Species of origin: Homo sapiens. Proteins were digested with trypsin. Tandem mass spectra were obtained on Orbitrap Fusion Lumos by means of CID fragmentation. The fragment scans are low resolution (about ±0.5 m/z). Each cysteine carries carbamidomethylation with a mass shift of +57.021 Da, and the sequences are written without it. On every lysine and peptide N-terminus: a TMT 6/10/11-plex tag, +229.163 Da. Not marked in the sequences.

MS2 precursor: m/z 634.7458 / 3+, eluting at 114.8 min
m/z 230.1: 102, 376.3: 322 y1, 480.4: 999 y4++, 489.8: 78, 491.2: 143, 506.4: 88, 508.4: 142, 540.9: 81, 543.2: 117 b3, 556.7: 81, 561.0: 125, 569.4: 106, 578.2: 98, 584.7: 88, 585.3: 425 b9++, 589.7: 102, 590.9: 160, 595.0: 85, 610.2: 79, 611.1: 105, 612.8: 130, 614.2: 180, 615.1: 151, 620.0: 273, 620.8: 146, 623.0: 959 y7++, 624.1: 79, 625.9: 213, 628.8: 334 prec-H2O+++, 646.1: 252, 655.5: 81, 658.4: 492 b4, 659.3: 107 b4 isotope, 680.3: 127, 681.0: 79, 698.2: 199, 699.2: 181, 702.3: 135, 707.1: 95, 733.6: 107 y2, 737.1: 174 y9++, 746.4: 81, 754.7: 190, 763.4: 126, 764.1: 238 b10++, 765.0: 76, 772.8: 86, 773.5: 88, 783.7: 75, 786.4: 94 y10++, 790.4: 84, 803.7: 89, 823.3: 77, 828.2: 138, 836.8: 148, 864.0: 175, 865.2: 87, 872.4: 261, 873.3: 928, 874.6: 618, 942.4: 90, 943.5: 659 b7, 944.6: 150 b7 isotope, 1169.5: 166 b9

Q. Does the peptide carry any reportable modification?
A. No.

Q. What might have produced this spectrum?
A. TVIDGLDLLKK
Certainty: confident, 99%

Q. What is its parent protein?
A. Nonsense-mediated mRNA decay factor SMG5 (SMG5, Q9UPR3), residues 887 to 897.